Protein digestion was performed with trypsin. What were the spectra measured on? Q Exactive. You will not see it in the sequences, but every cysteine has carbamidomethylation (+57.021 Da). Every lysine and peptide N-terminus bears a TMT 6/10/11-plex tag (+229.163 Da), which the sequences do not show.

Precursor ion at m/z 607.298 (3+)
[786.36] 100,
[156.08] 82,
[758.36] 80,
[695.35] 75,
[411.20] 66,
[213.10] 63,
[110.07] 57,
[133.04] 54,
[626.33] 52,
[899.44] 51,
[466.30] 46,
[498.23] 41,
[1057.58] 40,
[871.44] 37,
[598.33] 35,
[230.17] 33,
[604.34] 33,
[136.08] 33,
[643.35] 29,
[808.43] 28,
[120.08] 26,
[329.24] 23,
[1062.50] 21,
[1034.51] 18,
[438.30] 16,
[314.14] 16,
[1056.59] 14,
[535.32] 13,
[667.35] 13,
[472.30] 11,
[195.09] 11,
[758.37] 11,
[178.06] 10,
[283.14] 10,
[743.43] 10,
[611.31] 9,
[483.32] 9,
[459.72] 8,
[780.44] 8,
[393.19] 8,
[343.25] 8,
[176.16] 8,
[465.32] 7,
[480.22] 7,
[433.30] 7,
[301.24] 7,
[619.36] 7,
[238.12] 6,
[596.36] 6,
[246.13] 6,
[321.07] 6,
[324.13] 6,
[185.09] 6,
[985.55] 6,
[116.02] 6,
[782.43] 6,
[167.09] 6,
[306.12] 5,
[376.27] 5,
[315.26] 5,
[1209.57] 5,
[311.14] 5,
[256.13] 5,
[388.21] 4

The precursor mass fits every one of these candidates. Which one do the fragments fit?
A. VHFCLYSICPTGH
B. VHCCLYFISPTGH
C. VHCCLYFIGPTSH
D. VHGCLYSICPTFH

Chosen: B (VHCCLYFISPTGH). The counts of b and y ions that match are 6 for A, 13 for B, 11 for C and 3 for D.

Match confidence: firm
Assignments:
imm H	110.07
imm F	120.08
imm C(cam)	133.04
imm Y	136.08
y1	156.08
internal SP	185.09
y2-H2O	195.09
y2	213.10
whole tag	230.17
internal PTG-H2O	238.12
internal PTG	256.13
internal YF-CO	283.14
a1	301.24
internal YF	311.14
y3	314.14
internal CC	321.07
b1	329.24
y4-H2O	393.19
y4	411.20
a2	438.30
b2	466.30
y5-H2O	480.22
y5	498.23
a3	598.33
y6	611.31
b3	626.33
a4	758.36
b4	786.36
a5	871.44
b5	899.44
a6	1034.51
b6	1062.50
b7	1209.57